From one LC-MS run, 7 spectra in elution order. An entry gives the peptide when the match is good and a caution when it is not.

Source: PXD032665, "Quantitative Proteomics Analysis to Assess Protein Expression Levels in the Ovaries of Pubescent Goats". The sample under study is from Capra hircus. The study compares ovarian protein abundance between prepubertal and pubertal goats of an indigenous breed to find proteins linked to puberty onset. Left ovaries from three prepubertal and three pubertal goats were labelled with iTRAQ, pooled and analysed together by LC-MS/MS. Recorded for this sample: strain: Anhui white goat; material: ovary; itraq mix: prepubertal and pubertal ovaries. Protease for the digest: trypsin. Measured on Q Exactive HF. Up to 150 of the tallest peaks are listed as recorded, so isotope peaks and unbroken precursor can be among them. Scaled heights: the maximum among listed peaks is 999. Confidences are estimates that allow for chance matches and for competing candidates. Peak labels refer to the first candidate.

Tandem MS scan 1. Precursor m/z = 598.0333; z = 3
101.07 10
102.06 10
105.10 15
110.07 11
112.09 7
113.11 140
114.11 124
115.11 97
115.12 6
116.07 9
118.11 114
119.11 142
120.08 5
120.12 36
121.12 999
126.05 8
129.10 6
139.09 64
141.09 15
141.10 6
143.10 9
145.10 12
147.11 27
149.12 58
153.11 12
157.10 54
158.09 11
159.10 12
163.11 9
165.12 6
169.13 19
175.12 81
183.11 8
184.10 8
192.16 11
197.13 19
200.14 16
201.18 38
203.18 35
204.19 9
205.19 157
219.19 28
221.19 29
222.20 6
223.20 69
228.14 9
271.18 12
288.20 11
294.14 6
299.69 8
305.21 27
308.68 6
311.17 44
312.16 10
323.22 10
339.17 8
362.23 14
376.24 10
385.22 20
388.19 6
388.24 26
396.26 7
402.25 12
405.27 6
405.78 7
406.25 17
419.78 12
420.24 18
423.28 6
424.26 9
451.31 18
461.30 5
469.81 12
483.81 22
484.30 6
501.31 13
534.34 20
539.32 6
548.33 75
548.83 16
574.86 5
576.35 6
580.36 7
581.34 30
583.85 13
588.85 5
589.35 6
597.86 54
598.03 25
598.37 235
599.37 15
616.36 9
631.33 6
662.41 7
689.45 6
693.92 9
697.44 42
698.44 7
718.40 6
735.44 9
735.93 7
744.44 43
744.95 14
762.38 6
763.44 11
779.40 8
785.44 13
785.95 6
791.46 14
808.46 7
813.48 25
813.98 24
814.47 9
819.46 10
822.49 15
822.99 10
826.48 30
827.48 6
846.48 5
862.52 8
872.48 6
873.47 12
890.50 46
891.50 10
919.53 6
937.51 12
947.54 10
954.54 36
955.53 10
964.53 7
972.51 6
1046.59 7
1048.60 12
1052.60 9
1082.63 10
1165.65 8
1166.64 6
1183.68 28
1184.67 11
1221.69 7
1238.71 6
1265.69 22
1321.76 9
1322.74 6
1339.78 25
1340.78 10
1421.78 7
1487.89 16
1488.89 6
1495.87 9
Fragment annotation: none
Candidates, best first: not identified

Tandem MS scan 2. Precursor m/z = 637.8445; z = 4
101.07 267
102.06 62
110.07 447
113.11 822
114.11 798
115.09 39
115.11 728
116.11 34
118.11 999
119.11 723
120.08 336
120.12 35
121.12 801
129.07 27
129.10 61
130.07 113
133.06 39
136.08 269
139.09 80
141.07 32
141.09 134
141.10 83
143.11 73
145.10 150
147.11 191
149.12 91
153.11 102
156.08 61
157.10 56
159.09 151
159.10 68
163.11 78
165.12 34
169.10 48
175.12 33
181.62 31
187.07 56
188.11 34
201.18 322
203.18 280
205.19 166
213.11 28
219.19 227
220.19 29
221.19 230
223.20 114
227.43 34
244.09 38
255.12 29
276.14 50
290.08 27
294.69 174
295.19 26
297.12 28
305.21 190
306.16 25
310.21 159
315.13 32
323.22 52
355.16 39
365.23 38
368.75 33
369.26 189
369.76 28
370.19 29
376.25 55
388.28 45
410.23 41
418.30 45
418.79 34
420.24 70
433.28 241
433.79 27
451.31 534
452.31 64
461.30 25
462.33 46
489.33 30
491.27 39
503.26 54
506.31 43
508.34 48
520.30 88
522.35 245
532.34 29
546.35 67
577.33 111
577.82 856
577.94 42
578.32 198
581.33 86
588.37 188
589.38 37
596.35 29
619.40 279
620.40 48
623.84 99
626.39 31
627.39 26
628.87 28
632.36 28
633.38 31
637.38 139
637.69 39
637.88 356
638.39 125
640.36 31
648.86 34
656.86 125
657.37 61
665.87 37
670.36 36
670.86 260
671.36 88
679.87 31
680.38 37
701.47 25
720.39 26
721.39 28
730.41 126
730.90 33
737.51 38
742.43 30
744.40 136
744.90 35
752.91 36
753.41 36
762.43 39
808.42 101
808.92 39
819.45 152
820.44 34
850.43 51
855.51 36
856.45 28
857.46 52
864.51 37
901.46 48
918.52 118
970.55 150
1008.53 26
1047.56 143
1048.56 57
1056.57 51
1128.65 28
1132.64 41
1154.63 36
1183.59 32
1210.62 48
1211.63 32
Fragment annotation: [(101.07, "immonium Q"), (113.11, "tag reporter"), (114.11, "tag reporter"), (115.11, "tag reporter"), (116.11, "tag reporter"), (118.11, "tag reporter"), (119.11, "tag reporter"), (120.12, "tag reporter"), (121.12, "tag reporter"), (159.09, "immonium W"), (305.21, "intact tag"), (310.21, "y3 2+"), (369.26, "b1 2+"), (369.76, "b1 2+ 13C"), (451.31, "y1"), (452.31, "y1 13C"), (520.30, "b3 2+"), (522.35, "y2"), (577.82, "b4 2+"), (578.32, "b4 2+ 13C"), (619.40, "y3"), (620.40, "y3 13C"), (670.86, "b5 2+"), (737.51, "b1"), (744.40, "b6 2+"), (744.90, "b6 2+ 13C"), (808.42, "b7 2+"), (808.92, "b7 2+ 13C"), (901.46, "b9 2+"), (1154.63, "b4")]
Candidates, best first:
#1 (itraq8)-K(itraq8)QC(pam)DWFQADQPAK(itraq8) | 75%

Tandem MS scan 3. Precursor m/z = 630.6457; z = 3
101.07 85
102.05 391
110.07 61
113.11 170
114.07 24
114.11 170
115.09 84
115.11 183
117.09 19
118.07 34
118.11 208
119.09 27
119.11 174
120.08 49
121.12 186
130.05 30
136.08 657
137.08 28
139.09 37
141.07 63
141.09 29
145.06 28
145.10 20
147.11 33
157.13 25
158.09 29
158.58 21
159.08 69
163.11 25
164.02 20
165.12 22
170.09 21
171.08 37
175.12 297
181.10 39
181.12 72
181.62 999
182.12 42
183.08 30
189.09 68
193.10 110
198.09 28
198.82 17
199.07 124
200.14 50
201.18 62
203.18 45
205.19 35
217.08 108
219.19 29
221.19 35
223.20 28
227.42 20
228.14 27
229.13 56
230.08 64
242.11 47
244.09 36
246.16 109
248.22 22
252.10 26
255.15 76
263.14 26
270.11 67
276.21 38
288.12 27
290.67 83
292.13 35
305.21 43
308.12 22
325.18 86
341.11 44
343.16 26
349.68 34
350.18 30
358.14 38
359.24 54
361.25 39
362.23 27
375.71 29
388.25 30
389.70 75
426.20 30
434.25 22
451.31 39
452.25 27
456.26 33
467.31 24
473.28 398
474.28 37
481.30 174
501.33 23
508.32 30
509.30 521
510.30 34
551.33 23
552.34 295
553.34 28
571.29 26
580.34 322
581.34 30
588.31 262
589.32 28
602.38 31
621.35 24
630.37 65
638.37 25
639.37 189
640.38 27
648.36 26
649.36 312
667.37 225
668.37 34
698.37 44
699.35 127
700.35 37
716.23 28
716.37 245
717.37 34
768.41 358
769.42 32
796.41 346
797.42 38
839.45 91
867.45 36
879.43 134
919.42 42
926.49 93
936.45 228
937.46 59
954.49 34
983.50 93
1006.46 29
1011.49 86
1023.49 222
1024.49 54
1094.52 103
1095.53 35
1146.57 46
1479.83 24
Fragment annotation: none
Candidates, best first: unidentified

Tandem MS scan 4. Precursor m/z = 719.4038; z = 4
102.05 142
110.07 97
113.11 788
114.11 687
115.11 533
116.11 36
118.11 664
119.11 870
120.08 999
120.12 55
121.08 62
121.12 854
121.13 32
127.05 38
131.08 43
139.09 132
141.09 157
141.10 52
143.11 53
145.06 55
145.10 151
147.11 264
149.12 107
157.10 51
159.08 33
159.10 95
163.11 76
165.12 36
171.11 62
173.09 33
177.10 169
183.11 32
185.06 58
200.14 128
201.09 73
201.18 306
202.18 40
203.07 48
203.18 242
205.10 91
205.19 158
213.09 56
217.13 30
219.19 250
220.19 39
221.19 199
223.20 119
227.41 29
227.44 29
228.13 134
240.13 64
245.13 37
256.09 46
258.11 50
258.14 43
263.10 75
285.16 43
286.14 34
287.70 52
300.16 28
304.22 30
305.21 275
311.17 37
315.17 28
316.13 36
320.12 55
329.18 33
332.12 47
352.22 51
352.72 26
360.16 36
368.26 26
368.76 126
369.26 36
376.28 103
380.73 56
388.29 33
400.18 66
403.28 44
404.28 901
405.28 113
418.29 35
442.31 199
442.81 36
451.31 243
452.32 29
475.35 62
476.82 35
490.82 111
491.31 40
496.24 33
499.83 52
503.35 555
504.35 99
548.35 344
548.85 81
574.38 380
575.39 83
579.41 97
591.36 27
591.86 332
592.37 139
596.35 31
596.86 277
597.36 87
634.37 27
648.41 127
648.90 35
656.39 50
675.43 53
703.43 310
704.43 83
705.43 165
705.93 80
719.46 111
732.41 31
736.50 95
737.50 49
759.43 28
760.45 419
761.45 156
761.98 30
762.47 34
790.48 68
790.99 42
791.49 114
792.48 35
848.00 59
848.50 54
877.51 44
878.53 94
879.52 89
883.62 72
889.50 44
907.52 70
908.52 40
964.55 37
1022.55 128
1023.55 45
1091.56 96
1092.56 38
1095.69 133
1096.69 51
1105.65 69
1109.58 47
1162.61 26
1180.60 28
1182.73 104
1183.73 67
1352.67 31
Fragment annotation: [(102.05, "immonium E"), (113.11, "tag reporter"), (114.11, "tag reporter"), (115.11, "tag reporter"), (116.11, "tag reporter"), (118.11, "tag reporter"), (119.11, "tag reporter"), (120.12, "tag reporter"), (121.12, "tag reporter"), (131.08, "SA-CO internal"), (159.08, "SA internal"), (171.11, "VA internal"), (173.09, "AE-CO internal"), (177.10, "GF-CO internal"), (185.06, "DS-H2O internal"), (200.14, "IN-CO internal"), (201.09, "AE internal"), (203.07, "DS internal"), (205.10, "GF internal"), (213.09, "PD internal"), (228.13, "IN internal"), (258.11, "AEG internal"), (263.10, "FD internal"), (285.16, "GIN internal"), (286.14, "N(deam)GI internal"), (300.16, "VAE internal"), (315.17, "NIS internal"), (320.12, "GFD internal"), (376.28, "a1"), (400.18, "N(deam)GIN internal"), (404.28, "b1"), (405.28, "b1 13C"), (442.31, "y2 2+"), (442.81, "y2 2+ 13C"), (451.31, "y1"), (452.32, "y1 13C"), (475.35, "a2"), (490.82, "y3-H2O 2+"), (491.31, "y3-NH3 2+"), (499.83, "y3 2+"), (503.35, "b2"), (504.35, "b2 13C"), (548.35, "y4 2+"), (548.85, "y4 2+ 13C"), (574.38, "b3"), (591.86, "y5 2+"), (592.37, "y5 2+ 13C"), (648.41, "y6 2+"), (648.90, "y6 2+ 13C"), (675.43, "a4"), (703.43, "b4"), (704.43, "b4 13C"), (705.43, "y7 2+"), (705.93, "y7 2+ 13C"), (732.41, "SPDK(itraq8) internal"), (760.45, "b5"), (761.45, "b5 13C"), (761.98, "y8 2+"), (790.48, "y9 2+"), (790.99, "y9 2+ 13C"), (848.00, "y10 2+"), (848.50, "y10 2+ 13C"), (879.52, "a6"), (883.62, "y2"), (889.50, "b6-H2O"), (907.52, "b6"), (908.52, "b6 13C"), (1022.55, "b7"), (1023.55, "b7 13C"), (1091.56, "b8-H2O"), (1092.56, "b8-H2O 13C"), (1095.69, "y4"), (1096.69, "y4 13C"), (1109.58, "b8"), (1162.61, "b9-H2O"), (1180.60, "b9"), (1182.73, "y5"), (1183.73, "y5 13C"), (1352.67, "b11")]
Candidates, best first:
#1 (itraq8)-VVAEGFDSAN(deam)GINISPDK(itraq8)K(itraq8) | 85%
Backbone bonds with an ion: 18 of 18

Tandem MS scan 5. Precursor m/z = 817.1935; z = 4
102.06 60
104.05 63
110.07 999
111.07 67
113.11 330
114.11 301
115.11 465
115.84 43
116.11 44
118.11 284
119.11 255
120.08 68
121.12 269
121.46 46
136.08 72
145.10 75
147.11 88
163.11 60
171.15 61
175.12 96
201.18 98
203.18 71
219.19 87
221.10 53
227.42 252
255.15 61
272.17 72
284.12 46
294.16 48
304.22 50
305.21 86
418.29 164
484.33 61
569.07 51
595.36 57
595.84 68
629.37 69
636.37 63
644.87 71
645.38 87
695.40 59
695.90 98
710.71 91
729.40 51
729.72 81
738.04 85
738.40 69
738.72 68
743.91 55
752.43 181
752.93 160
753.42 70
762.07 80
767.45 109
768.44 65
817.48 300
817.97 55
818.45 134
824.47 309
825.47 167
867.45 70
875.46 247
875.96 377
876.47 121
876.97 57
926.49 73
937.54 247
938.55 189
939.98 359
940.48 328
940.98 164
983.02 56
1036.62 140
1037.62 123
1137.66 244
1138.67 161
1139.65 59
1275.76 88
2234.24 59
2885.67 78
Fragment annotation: [(102.06, "immonium E"), (104.05, "immonium M"), (110.07, "immonium H"), (111.07, "immonium H 13C"), (113.11, "tag reporter"), (114.11, "tag reporter"), (115.11, "tag reporter"), (116.11, "tag reporter"), (118.11, "tag reporter"), (119.11, "tag reporter"), (121.12, "tag reporter"), (175.12, "y1"), (255.15, "y2-NH3"), (272.17, "y2"), (418.29, "b1"), (484.33, "y4"), (595.36, "b9 2+"), (636.37, "b10-NH3 2+"), (644.87, "b10 2+"), (695.40, "b11 2+"), (695.90, "b11 2+ 13C"), (743.91, "b12-NH3 2+"), (752.43, "b12 2+"), (752.93, "b12 2+ 13C"), (767.45, "y7"), (824.47, "y8"), (825.47, "y8 13C"), (875.46, "b14 2+"), (875.96, "b14 2+ 13C"), (876.47, "b14 2+ 13C2"), (876.97, "b14 2+ 13C3"), (937.54, "y9"), (938.55, "y9 13C"), (939.98, "b15 2+"), (940.48, "b15 2+ 13C"), (940.98, "b15 2+ 13C2"), (1036.62, "y10"), (1037.62, "y10 13C"), (1137.66, "y11")]
Candidates, best first:
#1 (itraq8)-LGTVRPSSSVTNMN(deam)EIHTVLGPGEVLPR | 85%
Backbone bonds with an ion: 15 of 27

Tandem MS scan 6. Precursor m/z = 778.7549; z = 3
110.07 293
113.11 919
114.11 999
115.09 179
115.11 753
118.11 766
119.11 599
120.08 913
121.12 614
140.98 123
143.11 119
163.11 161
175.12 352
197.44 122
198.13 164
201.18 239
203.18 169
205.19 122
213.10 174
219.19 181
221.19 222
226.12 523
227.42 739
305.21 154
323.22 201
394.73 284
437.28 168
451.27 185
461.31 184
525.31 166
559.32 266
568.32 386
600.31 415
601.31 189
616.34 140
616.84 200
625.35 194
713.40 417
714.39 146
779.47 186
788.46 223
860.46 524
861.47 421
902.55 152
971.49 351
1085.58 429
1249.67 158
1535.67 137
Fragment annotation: [(113.11, "tag reporter"), (114.11, "tag reporter"), (115.11, "tag reporter"), (118.11, "tag reporter"), (119.11, "tag reporter"), (121.12, "tag reporter"), (175.12, "y1"), (198.13, "PQ-CO internal"), (226.12, "PQ internal"), (394.73, "b4 2+"), (451.27, "b5 2+"), (559.32, "b7-H2O 2+"), (568.32, "b7 2+"), (600.31, "y6"), (601.31, "y6 13C"), (616.34, "b8-H2O 2+"), (616.84, "b8-H2O 2+ 13C"), (625.35, "b8 2+"), (713.40, "y7"), (714.39, "y7 13C"), (788.46, "b4"), (860.46, "y8"), (861.47, "y8 13C"), (971.49, "y9-NH3"), (1085.58, "y10"), (1249.67, "b8")]
Candidates, best first:
#1 (itraq8)-RPTELFSNPQFIVDGAT(-h2o)R | 55%
#2 (itraq8)-RPTELFSNPQFIVD(-h2o)GATR | 30%
Same sequence; the site is what is uncertain.

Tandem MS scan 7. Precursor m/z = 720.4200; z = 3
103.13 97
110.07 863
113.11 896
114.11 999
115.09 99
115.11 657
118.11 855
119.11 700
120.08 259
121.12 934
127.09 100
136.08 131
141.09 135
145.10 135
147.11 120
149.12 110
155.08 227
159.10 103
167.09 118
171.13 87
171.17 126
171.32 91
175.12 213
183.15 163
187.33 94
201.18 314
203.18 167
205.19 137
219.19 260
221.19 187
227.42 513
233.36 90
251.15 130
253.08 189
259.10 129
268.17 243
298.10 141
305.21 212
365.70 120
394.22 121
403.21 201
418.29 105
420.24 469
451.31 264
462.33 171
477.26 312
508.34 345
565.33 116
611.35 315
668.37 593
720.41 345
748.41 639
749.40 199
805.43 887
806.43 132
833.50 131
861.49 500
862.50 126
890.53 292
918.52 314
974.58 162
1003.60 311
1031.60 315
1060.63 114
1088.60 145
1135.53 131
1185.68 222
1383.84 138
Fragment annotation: [(110.07, "immonium H"), (113.11, "tag reporter"), (114.11, "tag reporter"), (115.11, "tag reporter"), (118.11, "tag reporter"), (119.11, "tag reporter"), (121.12, "tag reporter"), (268.17, "IGP internal"), (403.21, "y3 2+"), (420.24, "b1"), (451.31, "y1"), (611.35, "y2"), (748.41, "b5"), (805.43, "y3"), (806.43, "y3 13C"), (833.50, "a6"), (861.49, "b6"), (862.50, "b6 13C"), (918.52, "y4"), (974.58, "b7"), (1031.60, "b8"), (1185.68, "y7")]
Candidates, best first:
#1 (itraq8)-DIASGLIGPLIH(cam)C(cam)K(itraq8) | 45%
#2 (itraq8)-D(cam)IASGLIGPLIHC(cam)K(itraq8) | 25%
Same sequence; the site is what is uncertain.